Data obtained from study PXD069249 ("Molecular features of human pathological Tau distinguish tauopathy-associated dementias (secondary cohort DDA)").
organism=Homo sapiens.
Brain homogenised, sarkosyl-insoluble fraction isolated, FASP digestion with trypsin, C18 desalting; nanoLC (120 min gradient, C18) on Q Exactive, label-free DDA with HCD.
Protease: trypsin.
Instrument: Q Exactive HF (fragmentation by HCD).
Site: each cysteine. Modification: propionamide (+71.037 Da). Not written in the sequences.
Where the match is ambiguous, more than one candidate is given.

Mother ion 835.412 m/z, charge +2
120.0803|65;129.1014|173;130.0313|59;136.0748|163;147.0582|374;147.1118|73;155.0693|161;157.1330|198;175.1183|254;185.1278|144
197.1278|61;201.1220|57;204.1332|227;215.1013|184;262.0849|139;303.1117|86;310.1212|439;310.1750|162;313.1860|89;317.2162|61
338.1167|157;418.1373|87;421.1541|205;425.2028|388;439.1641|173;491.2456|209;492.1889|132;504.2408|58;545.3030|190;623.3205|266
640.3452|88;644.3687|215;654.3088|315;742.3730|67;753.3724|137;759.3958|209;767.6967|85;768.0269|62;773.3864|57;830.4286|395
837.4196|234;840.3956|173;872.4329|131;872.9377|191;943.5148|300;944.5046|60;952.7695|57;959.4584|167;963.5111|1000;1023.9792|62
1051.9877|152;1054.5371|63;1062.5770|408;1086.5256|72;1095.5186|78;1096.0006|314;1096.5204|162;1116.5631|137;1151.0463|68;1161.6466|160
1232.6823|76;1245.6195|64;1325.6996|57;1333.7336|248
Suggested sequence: [-17.0265]-QVVDCQLADVNNIGK
Reliability: near certain
Not ruled out: none
Elemental formula: C70H116N20O25S; Cleavages seen: 10 of 14; From protein: Cytosol aminopeptidase (LAP3, P28838); Position in protein: 441-455; Measured neutral mass: 1668.809 Da
Identified fragments: 129.10 -> y1-H2O, 147.11 -> y1, 204.13 -> y2, 310.18 -> b3, 313.19 -> QLA internal, 317.22 -> y3, 418.14 -> DCQ internal, 425.20 -> b4, 545.30 -> y5, 623.32 -> y11(2+), 644.37 -> y6, 742.37 -> y7-NH3, 759.40 -> y7, 830.43 -> y8, 840.40 -> b7, 943.51 -> y9, 1054.54 -> y10-NH3, 1245.62 -> y11
Further peaks fit a co-eluting peptide: CYTAVVPLVYGGETK, 2+, precursor 835.93. Ions: 338.12 -> b2, 439.16 -> b3, 491.25 -> y5, 654.31 -> y6, 753.37 -> y7, 963.51 -> y9, 1062.58 -> y10, 1161.65 -> y11, 1232.68 -> y12, 1333.73 -> y13